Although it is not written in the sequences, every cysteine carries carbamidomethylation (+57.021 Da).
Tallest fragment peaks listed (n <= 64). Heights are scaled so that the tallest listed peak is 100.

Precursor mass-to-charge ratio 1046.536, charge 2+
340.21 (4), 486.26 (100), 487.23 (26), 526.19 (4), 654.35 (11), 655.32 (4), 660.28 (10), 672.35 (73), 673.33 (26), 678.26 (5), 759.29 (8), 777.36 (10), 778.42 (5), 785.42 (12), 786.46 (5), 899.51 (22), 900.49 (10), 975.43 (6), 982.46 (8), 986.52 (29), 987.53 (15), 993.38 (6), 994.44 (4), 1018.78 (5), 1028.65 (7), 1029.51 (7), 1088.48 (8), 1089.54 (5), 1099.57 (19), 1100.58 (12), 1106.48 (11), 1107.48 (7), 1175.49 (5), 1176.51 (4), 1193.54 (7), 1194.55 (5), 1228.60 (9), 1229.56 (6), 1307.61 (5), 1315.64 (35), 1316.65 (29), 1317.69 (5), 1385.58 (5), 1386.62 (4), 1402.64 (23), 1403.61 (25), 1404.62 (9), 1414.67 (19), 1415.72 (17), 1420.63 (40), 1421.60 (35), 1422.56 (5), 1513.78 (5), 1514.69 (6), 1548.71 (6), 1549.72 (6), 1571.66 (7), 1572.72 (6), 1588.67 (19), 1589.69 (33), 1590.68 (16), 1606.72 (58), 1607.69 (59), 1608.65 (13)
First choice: EFSSQVVSELSNIWPELK
Probability: 0.99
Runners-up: nothing close
Molecular formula: C95H146N22O31; Share of listed intensity explained: 89%; Cleavages seen: 10 of 17; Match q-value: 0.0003; Measured neutral mass: 2091.057 Da; Residues whose order the peaks leave open: E1-Q5, P15-K18
Annotation: 486.26: y4+, 487.23: y4+ 13C, 654.35: y5-H2O+, 660.28: b6-H2O+, 672.35: y5+, 673.33: y5+ 13C, 678.26: b6+, 759.29: b7-H2O+, 777.36: b7+, 778.42: b7+ 13C, 785.42: y6+, 786.46: y6+ 13C, 899.51: y7+, 900.49: y7+ 13C, 975.43: b9-H2O+, 986.52: y8+, 987.53: y8+ 13C, 993.38: b9+, 994.44: b9+ 13C, 1088.48: b10-H2O+, 1099.57: y9+, 1100.58: y9+ 13C, 1106.48: b10+, 1107.48: b10+ 13C, 1175.49: b11-H2O+, 1193.54: b11+, 1194.55: b11+ 13C, 1228.60: y10+, 1229.56: y10+ 13C, 1307.61: b12+, 1315.64: y11+, 1316.65: y11+ 13C, 1402.64: b13-H2O+, 1403.61: b13-NH3+, 1404.62: b13-NH3+ 13C, 1414.67: y12+, 1415.72: y12+ 13C, 1420.63: b13+, 1421.60: b13+ 13C, 1513.78: y13+, 1588.67: b14-H2O+, 1589.69: b14-NH3+, 1590.68: b14-NH3+ 13C, 1606.72: b14+, 1607.69: b14+ 13C

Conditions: The sample: run type: standard; material: synthetic tryptic peptide pool. Mass spectrometer Orbitrap Fusion ETD, fragmentation CID. Fragment masses are of low resolution, good to about 0.5 m/z. The peptides are synthetic standards.